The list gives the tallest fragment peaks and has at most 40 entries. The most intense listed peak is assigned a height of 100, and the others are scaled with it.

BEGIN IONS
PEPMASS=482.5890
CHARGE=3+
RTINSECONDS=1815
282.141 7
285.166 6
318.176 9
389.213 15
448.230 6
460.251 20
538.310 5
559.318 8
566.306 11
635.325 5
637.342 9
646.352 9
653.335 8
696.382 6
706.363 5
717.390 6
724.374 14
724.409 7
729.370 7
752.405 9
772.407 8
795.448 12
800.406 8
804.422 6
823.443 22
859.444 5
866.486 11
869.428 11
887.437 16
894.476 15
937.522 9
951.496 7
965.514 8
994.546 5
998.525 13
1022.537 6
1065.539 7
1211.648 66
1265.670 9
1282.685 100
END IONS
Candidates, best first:
1) YAGRPPSASVAAGNK 0.99
PTMs: none; Error: +2.0 ppm; Cleavages seen: 10 of 14; Species: Schizosaccharomyces pombe; Precursor neutral mass: 1444.745 Da; Order not shown by the fragments: G3-R4, G13-K15
Fragment annotation:
* 285.166 = internal AGR
* 318.176 = y3
* 389.213 = y4
* 448.230 = b4
* 460.251 = y5
* 559.318 = y6
* 646.352 = y7
* 717.390 = y8
* 729.370 = b7
* 772.407 = a8
* 800.406 = b8
* 804.422 = y9
* 859.444 = a9
* 869.428 = b9-H2O
* 887.437 = b9
* 998.525 = y11
* 1211.648 = y13
* 1265.670 = y14-NH3
* 1282.685 = y14

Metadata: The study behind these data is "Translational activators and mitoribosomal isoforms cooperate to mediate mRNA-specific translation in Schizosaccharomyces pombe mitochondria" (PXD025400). Source species: Schizosaccharomyces pombe 927. The study identifies translational activators (Cbp7, Cbp8) and partners controlling Cytb and Cox1 synthesis in fission yeast mitochondria. cMyc-tagged Cbp7, Mrh5 and Ppr4 were immunoprecipitated from mitochondrial extracts, with an untagged wild type as control, and co-purifying proteins were identified by LC-MS/MS. The peptides result from digestion with trypsin. Tandem mass spectra were obtained on timsTOF Pro.